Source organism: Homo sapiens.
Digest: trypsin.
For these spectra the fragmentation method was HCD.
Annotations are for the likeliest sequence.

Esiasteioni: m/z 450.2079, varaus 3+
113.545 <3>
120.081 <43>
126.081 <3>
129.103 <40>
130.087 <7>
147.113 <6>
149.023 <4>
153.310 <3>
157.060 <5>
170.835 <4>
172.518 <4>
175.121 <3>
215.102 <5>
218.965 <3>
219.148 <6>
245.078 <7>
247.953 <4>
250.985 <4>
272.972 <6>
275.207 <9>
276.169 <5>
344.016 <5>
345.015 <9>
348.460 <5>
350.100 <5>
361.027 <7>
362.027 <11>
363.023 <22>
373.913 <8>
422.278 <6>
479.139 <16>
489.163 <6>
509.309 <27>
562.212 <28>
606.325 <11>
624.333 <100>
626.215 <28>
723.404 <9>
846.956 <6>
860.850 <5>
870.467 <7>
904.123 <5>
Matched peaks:
y1 147.11
y2 275.21
y3 422.28
y4 509.31
y5 624.33
y6 723.40
y7 870.47
b3 350.10
b4 479.14
b5 626.22
y1-H2O 129.10
y1-NH3 130.09
y5-H2O 606.33
b5-CH4SO 562.21
int VD 215.10
int DE 245.08
int FK 276.17
F immonium 120.08
Plausible peptides:
1) M(ox)SDEFVDSFKK (very strong)
Modified residues: oxidation on M1
Elemental formula: C59H89N13O21S
Calculated mass: 1347.6017 Da
Mass error: +0.1 ppm
Intensity explained: 71%
Bonds covered: 8 of 10
Protein: Bcl2-associated agonist of cell death (BAD, Q92934)
Organism: Homo sapiens
Precursor neutral mass: 1347.602 Da
Residues the ladder does not order: M1-D3